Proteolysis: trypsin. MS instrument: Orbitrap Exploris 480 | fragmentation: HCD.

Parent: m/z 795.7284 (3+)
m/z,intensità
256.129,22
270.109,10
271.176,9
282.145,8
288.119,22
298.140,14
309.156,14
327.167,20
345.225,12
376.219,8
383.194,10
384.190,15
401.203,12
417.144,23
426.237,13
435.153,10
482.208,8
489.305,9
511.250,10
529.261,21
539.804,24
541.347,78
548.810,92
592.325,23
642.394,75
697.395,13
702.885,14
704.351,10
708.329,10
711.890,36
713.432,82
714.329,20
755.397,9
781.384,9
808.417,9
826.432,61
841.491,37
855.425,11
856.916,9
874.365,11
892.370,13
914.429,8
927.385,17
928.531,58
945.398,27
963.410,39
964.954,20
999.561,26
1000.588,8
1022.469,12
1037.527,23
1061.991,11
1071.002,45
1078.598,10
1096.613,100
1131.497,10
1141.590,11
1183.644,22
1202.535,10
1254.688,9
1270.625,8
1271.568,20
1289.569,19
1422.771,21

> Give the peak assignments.
256.129  internal ASP
271.176  y5++
327.167  internal SAAP
345.225  y3+
384.190  internal PASQ
417.144  b4-H2O+
435.153  b4+
529.261  internal PTTSAA
539.804  y11-H2O++
541.347  y5+
548.810  y11++
592.325  y12++
642.394  y6+
702.885  y15-H2O++
711.890  y15++
713.432  y7+
841.491  y8+
874.365  b9-H2O+
892.370  b9+
928.531  y9+
945.398  b10-H2O+
963.410  b10+
999.561  y10+
1078.598  y11-H2O+
1096.613  y11+
1131.497  b12+
1183.644  y12+
1202.535  b13+
1254.688  y13+
1271.568  b14-H2O+
1289.569  b14+
1422.771  y15+

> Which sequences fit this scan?
  MDSTPTTSAAPAASPASQATPVAVR | 99%
Probably co-isolated: ADTLKPEAPNPDTDAYAHESELDAHLQTK (4+, m/z 795.13): b3+ 288.119, y3+ 376.219, b4+ 401.203, y4+ 489.305, y6+ 697.395, b7+ 755.397, b8+ 826.432, b10+ 1037.527, y10+ 1141.590, y11+ 1270.625